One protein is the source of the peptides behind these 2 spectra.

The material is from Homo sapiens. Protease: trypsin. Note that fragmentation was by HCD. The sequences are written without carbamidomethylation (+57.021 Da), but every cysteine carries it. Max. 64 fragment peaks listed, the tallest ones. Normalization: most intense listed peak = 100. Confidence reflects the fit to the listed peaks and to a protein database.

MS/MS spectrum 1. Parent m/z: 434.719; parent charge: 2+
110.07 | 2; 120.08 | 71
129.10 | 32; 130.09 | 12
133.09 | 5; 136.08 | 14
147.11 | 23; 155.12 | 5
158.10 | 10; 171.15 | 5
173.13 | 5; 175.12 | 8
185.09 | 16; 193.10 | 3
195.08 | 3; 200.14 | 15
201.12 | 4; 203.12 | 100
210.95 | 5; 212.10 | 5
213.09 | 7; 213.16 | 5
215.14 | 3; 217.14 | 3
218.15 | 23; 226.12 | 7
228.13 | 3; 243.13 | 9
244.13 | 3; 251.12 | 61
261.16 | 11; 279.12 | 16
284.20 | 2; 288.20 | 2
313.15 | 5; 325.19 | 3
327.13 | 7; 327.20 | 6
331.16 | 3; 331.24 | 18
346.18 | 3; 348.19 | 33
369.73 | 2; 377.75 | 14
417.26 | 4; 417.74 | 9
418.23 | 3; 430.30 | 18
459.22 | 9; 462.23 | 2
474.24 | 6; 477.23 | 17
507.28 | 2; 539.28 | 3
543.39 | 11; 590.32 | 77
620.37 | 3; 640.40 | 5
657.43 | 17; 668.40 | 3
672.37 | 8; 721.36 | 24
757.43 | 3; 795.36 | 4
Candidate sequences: {"FMLESNK": "99%"}
Peak assignments:
  120.08 F immonium
  129.10 y1-H2O
  130.09 y1-NH3
  147.11 y1
  215.14 int LE-CO
  243.13 int LE
  244.13 y2-NH3
  251.12 a2
  261.16 y2
  279.12 b2
  331.16 y3-NH3
  348.19 y3
  459.22 y4-H2O
  477.23 y4
  590.32 y5
  721.36 y6

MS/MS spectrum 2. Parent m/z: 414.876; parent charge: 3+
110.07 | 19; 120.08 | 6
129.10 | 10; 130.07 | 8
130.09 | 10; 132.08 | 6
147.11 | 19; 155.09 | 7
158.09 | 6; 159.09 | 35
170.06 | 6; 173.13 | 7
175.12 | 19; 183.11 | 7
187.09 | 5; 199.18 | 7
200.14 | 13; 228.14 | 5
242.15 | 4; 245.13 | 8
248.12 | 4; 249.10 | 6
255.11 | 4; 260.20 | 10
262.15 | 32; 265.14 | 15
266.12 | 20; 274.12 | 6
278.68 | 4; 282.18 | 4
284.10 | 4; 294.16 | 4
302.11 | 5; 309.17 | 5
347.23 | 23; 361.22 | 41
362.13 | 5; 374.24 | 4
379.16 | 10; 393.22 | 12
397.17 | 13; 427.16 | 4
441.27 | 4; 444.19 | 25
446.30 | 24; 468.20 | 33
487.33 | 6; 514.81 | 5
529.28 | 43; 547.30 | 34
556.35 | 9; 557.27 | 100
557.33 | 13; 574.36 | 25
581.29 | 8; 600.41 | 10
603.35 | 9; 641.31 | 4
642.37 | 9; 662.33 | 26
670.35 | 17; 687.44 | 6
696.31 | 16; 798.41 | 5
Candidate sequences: {"HQMALDWVSR": "99%"}
Peak assignments:
  110.07 H immonium
  158.09 y1-NH3
  159.09 W immonium
  175.12 y1
  245.13 y2-NH3
  248.12 b2-H2O
  249.10 b2-NH3
  262.15 y2
  266.12 b2
  361.22 y3
  379.16 b3-H2O
  397.17 b3
  468.20 b4
  547.30 y4
  581.29 b5
  662.33 y5
  696.31 b6

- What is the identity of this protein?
  LIX1-like protein (LIX1L, Q8IVB5).

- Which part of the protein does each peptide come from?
  FMLESNK (217-223), HQMALDWVSR (274-283).

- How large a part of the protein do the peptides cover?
  17 of 337 residues; coverage 5%.